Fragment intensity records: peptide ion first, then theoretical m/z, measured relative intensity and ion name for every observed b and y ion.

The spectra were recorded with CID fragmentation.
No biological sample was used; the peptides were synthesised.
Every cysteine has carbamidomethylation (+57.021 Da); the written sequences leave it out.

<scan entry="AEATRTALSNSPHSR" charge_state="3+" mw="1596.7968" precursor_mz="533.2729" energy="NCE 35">
<productMz>175.119 200.109 201.087 248.635 262.151 265.140 272.124 292.151 315.664 349.172 351.182 373.172 392.688 399.210 407.725 449.230 451.241 484.749 496.263 508.262 529.273 551.778 583.295 600.304 613.323 630.321 663.847 668.834 697.338 699.366 701.358 712.350 763.887 784.370 814.442 897.454 901.474 968.491 1015.517 1069.538 1102.549 1199.601</productMz>
<relInt>1 2 10 11 5 1 3 5 1 4 3 1 12 9 4 4 5 1 52 3 1 11 17 1 2 7 8 8 14 100 14 3 6 14 17 2 7 1 5 1 5 1</relInt>
<ann>"y1" "y3++" "b2" "y4++" "y2" "b5++" "b3" "y5++" "b6++" "y6++" "b7++" "b4" "y7++" "y3" "b8++" "y8++" "b9++" "y9++" "y4" "b10++" "b5" "b11++" "y5" "b12++" "y11++" "b6" "y12++" "b13++" "y6" "y13++" "b7" "b14++" "y14++" "y7" "b8" "y8" "b9" "y9" "b10" "y10" "b11" "b12"</ann>
</scan>

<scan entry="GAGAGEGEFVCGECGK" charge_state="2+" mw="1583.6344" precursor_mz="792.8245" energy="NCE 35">
<productMz>257.124 314.146 364.165 443.188 478.702 493.208 500.210 543.223 550.229 629.253 636.255 664.766 700.284 710.260 728.795 764.314 776.321 809.328 875.389 956.396 1035.420 1085.439 1092.442 1142.460 1221.484 1271.503 1328.525 1381.515 1399.562 1438.536 1456.583</productMz>
<relInt>2 2 19 7 1 4 2 1 42 10 2 21 11 100 50 4 12 46 33 73 19 18 4 85 16 14 34 9 1 4 1</relInt>
<ann>"b4" "b5" "y3" "b6" "y8++" "y4" "b7" "y9++" "y5" "b8" "y11++" "y12++" "y13++" "y6" "y14++" "y15++" "b9" "y7" "b10" "y8" "b11" "y9" "b12" "y10" "b13" "y11" "y12" "b14" "y13" "b15" "y14"</ann>
</scan>

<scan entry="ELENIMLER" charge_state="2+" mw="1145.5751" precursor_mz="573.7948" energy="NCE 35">
<productMz>175.119 243.134 304.162 331.189 372.177 388.210 417.246 452.731 486.219 509.273 548.286 599.304 661.370 730.344 775.413 843.428 904.456 972.471 1017.540</productMz>
<relInt>4 4 21 1 3 1 42 6 2 2 100 9 12 4 18 3 12 2 1</relInt>
<ann>"y1" "b2" "y2" "y5++" "b3" "y6++" "y3" "y7++" "b4" "y8++" "y4" "b5" "y5" "b6" "y6" "b7" "y7" "b8" "y8"</ann>
</scan>

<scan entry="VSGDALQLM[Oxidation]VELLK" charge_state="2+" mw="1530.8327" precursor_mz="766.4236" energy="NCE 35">
<productMz>244.129 260.197 359.156 373.281 430.193 431.259 495.289 502.324 543.277 551.831 587.349 601.392 644.863 671.336 673.373 716.889 748.427 784.420 861.511 931.455 989.570 1030.524 1102.654 1159.566 1173.691 1272.650 1288.718 1345.740 1385.734 1432.772</productMz>
<relInt>2 10 9 12 9 5 3 21 17 5 5 20 11 20 13 12 100 9 55 10 86 10 43 18 17 27 5 5 17 1</relInt>
<ann>"b3" "y2" "b4" "y3" "b5" "y7++" "y8++" "y4" "b6" "y9++" "y10++" "y5" "y11++" "b7" "y12++" "y13++" "y6" "b8" "y7" "b9" "y8" "b10" "y9" "b11" "y10" "b12" "y11" "y12" "b13" "y13"</ann>
</scan>